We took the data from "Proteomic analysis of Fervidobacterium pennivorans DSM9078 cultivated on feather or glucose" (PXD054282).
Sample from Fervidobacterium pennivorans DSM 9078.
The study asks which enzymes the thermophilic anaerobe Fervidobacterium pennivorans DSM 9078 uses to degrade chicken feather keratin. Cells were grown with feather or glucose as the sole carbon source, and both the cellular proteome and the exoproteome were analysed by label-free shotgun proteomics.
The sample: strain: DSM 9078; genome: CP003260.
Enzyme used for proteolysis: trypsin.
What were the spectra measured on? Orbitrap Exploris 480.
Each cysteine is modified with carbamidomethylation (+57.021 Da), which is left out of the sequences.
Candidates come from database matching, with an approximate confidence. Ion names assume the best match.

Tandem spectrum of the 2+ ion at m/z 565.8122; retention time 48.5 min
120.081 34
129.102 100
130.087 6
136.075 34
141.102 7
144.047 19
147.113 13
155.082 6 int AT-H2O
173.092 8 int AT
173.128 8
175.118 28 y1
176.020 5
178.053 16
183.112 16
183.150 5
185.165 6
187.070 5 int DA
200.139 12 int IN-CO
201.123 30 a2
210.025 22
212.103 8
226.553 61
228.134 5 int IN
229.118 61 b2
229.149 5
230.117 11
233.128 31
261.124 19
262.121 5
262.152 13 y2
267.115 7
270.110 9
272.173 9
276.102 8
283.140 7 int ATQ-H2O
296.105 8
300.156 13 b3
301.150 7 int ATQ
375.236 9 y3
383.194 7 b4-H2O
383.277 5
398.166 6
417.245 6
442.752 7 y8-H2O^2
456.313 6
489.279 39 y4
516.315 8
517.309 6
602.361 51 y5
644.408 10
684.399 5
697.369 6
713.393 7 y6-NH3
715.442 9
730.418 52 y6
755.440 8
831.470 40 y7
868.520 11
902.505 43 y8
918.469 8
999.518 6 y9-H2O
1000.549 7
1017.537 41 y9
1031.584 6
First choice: LDATQINLSR
Confidence: very high
Matched intensity: 46% | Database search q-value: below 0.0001 | From protein: Chromosome partition protein Smc (smc, H9UEK4) | Protein positions: 174-183 | Species: Fervidobacterium pennivorans